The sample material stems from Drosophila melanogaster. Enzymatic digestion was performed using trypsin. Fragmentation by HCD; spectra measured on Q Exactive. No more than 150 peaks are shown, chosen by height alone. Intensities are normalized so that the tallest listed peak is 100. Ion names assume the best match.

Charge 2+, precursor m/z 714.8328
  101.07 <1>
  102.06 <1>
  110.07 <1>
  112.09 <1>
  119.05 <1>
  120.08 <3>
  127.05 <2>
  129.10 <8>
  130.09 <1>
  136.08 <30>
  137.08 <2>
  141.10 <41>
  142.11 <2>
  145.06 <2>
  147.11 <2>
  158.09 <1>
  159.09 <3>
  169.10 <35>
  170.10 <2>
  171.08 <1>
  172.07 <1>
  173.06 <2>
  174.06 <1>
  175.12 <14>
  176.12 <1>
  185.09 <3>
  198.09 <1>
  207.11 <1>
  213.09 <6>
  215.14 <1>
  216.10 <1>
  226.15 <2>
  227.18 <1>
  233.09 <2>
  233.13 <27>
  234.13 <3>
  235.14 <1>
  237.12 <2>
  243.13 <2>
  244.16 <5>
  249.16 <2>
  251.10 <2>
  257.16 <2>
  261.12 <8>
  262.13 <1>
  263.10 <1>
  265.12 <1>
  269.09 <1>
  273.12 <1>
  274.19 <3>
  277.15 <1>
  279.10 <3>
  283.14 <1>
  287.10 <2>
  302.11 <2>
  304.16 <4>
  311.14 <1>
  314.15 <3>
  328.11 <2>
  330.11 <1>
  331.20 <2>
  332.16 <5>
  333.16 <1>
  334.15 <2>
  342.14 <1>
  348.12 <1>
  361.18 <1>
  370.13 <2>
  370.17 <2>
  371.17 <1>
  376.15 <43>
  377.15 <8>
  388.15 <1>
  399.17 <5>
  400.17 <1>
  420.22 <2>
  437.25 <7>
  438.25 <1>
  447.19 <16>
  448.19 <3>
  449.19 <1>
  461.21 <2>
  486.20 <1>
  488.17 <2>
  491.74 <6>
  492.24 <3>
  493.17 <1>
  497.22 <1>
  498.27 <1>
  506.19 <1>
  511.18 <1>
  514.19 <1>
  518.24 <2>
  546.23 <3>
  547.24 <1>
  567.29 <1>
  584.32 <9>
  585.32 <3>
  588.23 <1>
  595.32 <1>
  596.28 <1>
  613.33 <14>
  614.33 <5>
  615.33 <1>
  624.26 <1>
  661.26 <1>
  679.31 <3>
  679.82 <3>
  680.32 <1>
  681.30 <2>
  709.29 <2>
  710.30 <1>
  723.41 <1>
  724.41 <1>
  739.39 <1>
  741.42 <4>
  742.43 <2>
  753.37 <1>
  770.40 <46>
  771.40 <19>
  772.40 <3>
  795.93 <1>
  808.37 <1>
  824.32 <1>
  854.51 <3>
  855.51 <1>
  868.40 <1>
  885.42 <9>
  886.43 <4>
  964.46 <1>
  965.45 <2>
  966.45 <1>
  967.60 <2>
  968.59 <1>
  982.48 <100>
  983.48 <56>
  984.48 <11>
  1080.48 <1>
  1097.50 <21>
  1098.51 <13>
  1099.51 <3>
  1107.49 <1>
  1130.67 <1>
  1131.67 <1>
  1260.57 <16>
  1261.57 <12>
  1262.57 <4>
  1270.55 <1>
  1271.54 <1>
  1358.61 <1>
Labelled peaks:
112.09	R-NH3 immonium
120.08	F immonium
136.08	Y immonium
137.08	Y immonium+i
141.10	a(2)
142.11	a(2)+i
158.09	y(1)-NH3
159.09	W immonium
169.10	b(2)
170.10	b(2)+i
175.12	y(1)
176.12	y(1)+i
185.09	int(DP-CO)
213.09	int(DP)
233.13	int(PY-CO)
234.13	int(PY-CO)+i
251.10	int(YD-CO)
257.16	y(2)-NH3
261.12	int(PY)
262.13	int(PY)+i
274.19	y(2)
279.10	int(YD)
302.11	int(DW)
304.16	a(3)
311.14	int(FY)
314.15	b(3)-H2O
328.11	int(DPD)
332.16	b(3)
333.16	b(3)+i
334.15	int(WF)
376.15	int(PYD)
377.15	int(PYD)+i
399.17	int(PDW)
400.17	int(PDW)+i
420.22	y(3)-NH3
437.25	y(3)
438.25	y(3)+i
447.19	b(4)
448.19	b(4)+i
491.74	y(7)(2+)
492.24	y(7)(2+)+i
497.22	int(WFY)
514.19	int(DPDW)
546.23	int(PDWF)
547.24	int(PDWF)+i
567.29	y(4)-NH3
584.32	y(4)
585.32	y(4)+i
588.23	int(PYDPD)
679.31	y(10)(2+)
679.82	y(10)(2+)+i
680.32	y(10)(2+)+2i
709.29	int(PDWFY)
710.30	int(PDWFY)+i
753.37	y(5)-NH3
770.40	y(5)
771.40	y(5)+i
772.40	y(5)+2i
808.37	int(PDWFYV)
868.40	y(6)-NH3
885.42	y(6)
886.43	y(6)+i
964.46	y(7)-H2O
965.45	y(7)-NH3
966.45	y(7)-NH3+i
982.48	y(7)
983.48	y(7)+i
984.48	y(7)+2i
1080.48	y(8)-NH3
1097.50	y(8)
1098.51	y(8)+i
1099.51	y(8)+2i
1260.57	y(9)
1261.57	y(9)+i
1262.57	y(9)+2i
Assignment: APYDPDWFYVR, probability 99%
Mods: none | Precursor error: +0.0 ppm | Bond coverage: 10 of 10 | Protein's organism: Drosophila melanogaster | Precursor neutral mass: 1427.651 Da | Peptide ends: one end was not made by the enzyme